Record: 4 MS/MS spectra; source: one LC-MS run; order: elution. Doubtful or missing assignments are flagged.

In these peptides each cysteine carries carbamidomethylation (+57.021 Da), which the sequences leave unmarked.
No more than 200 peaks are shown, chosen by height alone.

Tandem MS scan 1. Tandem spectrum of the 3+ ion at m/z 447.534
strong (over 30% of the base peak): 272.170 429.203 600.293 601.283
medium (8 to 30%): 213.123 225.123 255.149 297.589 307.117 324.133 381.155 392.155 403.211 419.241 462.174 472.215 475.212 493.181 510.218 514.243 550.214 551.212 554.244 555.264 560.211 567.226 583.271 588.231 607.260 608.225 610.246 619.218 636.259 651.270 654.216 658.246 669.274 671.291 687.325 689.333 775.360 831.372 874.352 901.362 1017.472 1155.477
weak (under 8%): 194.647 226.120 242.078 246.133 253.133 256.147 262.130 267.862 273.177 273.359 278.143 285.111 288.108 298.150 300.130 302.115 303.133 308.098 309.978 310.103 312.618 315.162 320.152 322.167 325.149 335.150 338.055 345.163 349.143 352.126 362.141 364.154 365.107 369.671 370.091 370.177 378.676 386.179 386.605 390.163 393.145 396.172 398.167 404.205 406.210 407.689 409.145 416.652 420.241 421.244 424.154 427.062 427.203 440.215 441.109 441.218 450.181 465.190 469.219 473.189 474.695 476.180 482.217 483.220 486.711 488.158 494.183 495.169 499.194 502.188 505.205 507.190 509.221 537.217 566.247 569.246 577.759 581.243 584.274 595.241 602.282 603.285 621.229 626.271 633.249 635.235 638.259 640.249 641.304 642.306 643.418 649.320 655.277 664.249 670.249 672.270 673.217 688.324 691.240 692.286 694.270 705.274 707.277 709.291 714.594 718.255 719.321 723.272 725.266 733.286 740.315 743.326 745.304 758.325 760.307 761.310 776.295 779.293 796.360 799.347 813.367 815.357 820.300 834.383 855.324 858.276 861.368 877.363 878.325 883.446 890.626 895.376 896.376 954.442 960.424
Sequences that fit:
  WHGEGSSNT(-h2o)MPR - high, 85%
Ions assigned:
y2	272.170
y3	403.211
y5	600.293
y6	687.325
y8	831.372
y9	960.424
y10(2+)	509.221
y11(2+)	577.759
b4	510.218
b5	567.226
b8	855.324
y2-NH3	255.149
y3-NH3	386.179
y4-NH3	469.219
y5-NH3	583.271
y7-H2O(2+)	378.676
y8-H2O	813.367
y11-NH3(2+)	569.246
b6-H2O	636.259
b7-H2O	723.272
b7-H2O(2+)	362.141
a4	482.217
y5-NH3 isotope	584.274
y6 isotope	688.324

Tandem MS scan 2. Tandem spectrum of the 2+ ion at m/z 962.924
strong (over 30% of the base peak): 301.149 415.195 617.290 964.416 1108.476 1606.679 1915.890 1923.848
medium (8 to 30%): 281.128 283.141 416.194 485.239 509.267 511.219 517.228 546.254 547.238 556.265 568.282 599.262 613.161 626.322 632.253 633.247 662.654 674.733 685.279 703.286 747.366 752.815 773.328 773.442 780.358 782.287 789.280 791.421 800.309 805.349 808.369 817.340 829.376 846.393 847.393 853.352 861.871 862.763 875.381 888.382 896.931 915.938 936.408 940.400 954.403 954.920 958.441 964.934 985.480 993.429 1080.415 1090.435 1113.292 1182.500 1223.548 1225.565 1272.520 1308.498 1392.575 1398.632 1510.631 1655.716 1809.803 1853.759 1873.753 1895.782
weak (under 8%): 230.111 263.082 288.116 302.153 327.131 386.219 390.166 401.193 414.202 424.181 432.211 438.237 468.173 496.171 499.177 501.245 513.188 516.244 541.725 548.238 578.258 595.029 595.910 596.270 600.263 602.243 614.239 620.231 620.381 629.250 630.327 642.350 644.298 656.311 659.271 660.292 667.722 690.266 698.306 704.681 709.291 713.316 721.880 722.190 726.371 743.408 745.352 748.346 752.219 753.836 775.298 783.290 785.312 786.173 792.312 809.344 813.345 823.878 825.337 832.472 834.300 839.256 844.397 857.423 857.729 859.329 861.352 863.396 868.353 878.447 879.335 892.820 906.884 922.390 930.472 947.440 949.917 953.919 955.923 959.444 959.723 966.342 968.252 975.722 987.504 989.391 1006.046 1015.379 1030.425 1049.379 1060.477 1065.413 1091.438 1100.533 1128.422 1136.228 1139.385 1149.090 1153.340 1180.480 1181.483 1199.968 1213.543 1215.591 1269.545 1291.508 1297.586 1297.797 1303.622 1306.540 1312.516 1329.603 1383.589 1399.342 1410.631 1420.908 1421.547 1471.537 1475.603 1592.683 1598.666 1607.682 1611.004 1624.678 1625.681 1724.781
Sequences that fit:
  TAESQDANFDTQTTNPAN - high, 90%
Ions assigned:
y3	301.149
y4	415.195
y5	516.244
y6	617.290
y7	745.352
y8	846.393
y10	1108.476
b5	517.228
b6	632.253
b7	703.286
b8	817.340
b11	1180.480
b14	1510.631
b15	1624.678
y3-H2O	283.141
y8-NH3	829.376
b6-H2O	614.239
b7-H2O	685.279
b8-NH3	800.309
b12-NH3	1291.508
b13-NH3	1392.575
b15-H2O	1606.679
p-H2O(2+)	953.919
p-NH3(2+)	954.403
internal TTNP	414.202
internal TQTT	432.211
y3 isotope	302.153
b11 isotope	1181.483
b15-H2O isotope	1607.682
b15 isotope	1625.681

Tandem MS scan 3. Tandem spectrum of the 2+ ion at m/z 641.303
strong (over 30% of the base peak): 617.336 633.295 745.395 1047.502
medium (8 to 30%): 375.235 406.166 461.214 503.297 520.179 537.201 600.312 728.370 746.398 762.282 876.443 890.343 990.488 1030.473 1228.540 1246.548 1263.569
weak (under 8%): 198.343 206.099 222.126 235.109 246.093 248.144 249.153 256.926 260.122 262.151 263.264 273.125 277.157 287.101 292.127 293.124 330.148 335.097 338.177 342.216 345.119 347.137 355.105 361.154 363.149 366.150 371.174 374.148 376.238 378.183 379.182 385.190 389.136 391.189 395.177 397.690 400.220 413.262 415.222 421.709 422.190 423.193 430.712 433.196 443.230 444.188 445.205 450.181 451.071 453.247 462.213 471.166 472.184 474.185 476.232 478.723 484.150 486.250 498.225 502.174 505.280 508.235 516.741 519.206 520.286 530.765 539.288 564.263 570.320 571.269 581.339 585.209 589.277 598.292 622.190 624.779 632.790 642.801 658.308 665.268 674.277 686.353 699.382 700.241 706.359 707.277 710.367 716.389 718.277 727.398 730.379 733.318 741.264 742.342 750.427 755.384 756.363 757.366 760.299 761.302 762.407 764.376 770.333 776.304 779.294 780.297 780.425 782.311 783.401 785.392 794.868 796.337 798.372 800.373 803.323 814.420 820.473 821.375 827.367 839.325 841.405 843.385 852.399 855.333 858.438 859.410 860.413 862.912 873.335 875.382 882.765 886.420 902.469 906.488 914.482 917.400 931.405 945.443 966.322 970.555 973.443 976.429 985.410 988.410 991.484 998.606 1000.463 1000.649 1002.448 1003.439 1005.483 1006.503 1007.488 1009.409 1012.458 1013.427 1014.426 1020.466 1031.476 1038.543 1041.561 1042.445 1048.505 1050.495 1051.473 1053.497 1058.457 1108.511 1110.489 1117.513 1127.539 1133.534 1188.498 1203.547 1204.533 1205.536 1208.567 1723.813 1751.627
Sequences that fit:
  SFGNMQNQISR - very high, 99%
Ions assigned:
y2	262.151
y3	375.235
y4	503.297
y5	617.336
y6	745.395
y7	876.443
y8	990.488
y9	1047.502
b2	235.109
b3	292.127
b4	406.166
b6	665.268
b9	1020.466
y5-NH3	600.312
y6-H2O	727.398
y6-NH3	728.370
y7-H2O	858.438
y7-NH3	859.410
y8-NH3	973.443
y9-NH3	1030.473
y10-NH3(2+)	589.277
b5-H2O	519.206
b5-NH3	520.179
b7-NH3	762.282
b8-NH3	890.343
b9-H2O	1002.448
b9-NH3	1003.439
p-NH3(2+)	632.790
internal NM	246.093
internal NMQ	374.148
internal FGNM	450.181
y3 isotope	376.238
y6 isotope	746.398
y7-NH3 isotope	860.413
y8 isotope	991.484
y9-NH3 isotope	1031.476
y9 isotope	1048.505

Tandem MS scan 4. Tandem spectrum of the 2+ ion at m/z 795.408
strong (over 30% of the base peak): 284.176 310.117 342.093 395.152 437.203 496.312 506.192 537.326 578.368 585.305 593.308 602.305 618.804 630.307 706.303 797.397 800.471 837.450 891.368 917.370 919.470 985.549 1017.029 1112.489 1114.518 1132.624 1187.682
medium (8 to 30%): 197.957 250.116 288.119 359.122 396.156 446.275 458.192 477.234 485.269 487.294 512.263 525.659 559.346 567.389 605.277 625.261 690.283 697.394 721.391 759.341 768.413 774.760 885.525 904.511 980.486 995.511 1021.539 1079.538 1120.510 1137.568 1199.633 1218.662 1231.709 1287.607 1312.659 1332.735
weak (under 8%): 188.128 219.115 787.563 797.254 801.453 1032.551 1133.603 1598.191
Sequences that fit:
  DNEVFTPIDLIN(deam)AK - very low, 30%
Ions assigned:
y5	559.346
y9	985.549
y10	1132.624
y11	1231.709
b3	359.122
b4	458.192
b6	706.303
b3-NH3	342.093

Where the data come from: Origin (species): Flavobacterium johnsoniae. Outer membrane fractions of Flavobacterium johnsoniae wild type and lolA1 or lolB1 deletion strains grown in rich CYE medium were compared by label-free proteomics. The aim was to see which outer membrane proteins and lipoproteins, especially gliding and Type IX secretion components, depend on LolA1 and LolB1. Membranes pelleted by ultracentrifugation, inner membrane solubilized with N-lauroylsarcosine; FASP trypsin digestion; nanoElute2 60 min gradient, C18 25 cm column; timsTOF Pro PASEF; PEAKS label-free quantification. The proteins had been digested by trypsin. Note that the instrument was timsTOF Pro.